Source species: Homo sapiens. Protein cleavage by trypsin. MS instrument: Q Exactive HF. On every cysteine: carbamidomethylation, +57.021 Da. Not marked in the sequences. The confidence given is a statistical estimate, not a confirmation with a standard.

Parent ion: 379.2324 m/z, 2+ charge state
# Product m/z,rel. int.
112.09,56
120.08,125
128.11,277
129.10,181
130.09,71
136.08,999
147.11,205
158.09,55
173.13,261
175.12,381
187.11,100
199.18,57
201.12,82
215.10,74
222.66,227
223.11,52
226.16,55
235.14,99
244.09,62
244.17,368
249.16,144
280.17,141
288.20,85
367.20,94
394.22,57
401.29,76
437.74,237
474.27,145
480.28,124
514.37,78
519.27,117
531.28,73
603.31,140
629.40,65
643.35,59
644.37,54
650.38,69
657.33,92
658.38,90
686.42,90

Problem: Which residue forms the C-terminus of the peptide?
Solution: Arginine [R].

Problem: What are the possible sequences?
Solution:
#1 AGDLLLR [confident]

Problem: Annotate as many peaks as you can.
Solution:
112.09	immonium R-NH3
158.09	y(1)-NH3
175.12	y(1)
244.09	b(3)
288.20	y(2)
401.29	y(3)
514.37	y(4)
629.40	y(5)
686.42	y(6)